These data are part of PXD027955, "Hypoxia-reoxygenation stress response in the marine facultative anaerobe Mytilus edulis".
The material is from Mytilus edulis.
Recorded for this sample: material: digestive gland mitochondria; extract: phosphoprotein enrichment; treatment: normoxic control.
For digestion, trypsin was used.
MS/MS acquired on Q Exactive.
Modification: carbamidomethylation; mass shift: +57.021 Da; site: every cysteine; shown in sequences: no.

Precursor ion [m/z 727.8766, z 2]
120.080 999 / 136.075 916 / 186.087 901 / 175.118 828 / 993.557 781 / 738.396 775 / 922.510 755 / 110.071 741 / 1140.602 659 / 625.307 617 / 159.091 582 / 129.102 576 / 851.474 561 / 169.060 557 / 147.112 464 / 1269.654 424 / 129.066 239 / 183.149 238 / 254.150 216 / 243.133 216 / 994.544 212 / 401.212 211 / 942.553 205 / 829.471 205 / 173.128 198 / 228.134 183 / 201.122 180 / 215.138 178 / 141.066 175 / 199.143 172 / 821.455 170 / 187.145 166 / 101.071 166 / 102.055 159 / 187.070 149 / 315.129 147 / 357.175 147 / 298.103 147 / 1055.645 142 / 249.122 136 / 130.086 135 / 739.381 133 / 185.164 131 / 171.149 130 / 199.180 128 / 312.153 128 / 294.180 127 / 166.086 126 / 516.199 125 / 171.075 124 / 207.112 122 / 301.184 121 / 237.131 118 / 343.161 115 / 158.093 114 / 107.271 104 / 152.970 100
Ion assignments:
- imm Q, 101.071
- imm E, 102.055
- imm F, 120.080
- imm Y, 136.075
- a2, 158.093
- imm W, 159.091
- b2-NH3, 169.060
- y1, 175.118
- b2, 186.087
- b3-NH3, 298.103
- b3, 315.129
- y4, 625.307
- y5, 738.396
- y6, 851.474
- y7, 922.510
- y8, 993.557
- y10, 1269.654
Putative peptide: GQEFAAILYTWR
Probability correct: 99%
Modified residues: none | Theoretical neutral mass: 1453.7354 Da | Bond coverage: 8 of 11 | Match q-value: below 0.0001 | Protein's organism: Mytilus edulis